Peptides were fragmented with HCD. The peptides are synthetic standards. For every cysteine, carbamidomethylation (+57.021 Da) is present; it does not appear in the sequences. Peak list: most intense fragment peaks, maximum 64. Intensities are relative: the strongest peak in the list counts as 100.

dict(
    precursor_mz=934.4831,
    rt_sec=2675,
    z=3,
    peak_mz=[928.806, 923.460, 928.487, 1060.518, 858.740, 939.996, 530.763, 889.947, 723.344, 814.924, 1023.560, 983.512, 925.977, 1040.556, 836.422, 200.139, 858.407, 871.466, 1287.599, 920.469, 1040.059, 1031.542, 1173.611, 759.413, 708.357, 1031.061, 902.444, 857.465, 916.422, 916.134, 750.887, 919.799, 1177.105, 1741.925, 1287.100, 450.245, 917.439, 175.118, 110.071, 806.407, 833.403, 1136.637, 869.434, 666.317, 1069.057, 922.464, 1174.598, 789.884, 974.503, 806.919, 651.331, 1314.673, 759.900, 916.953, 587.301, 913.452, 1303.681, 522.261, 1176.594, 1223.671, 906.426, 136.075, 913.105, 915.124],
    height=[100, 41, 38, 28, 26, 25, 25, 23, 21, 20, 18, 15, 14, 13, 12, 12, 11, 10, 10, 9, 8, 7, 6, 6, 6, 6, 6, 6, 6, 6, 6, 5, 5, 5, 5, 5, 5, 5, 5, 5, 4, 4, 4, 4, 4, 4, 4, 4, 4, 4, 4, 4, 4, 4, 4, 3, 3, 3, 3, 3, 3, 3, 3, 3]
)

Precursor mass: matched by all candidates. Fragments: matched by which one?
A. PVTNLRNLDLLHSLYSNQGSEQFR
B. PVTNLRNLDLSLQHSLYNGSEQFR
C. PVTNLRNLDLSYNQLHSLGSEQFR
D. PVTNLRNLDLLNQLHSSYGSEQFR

Answer: C

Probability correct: 99%
Identified fragments:
175.118 y1
450.245 y3
666.317 y5
723.344 y6
836.422 y7
923.460 y8
1060.518 y9
530.763 y9++
1173.611 y10
587.301 y10++
651.331 y11++
708.357 y12++
789.884 y13++
833.403 y14++
889.947 y15++
1023.560 b9
1136.637 b10
1223.671 b11
750.887 b13++
814.924 b14++
1741.925 b15
871.466 b15++
939.996 b16++
983.512 b17++
1040.059 b18++
1176.594 b21++
906.426 y8-NH3
806.407 b14-NH3++
974.503 b17-H2O++
1031.061 b18-H2O++
1031.542 b18-NH3++
928.487 precursor-H2O+++
928.806 precursor-NH3+++
110.071 imm H
136.075 imm Y
1040.556 b18++ M+1
1177.105 b21++ M+1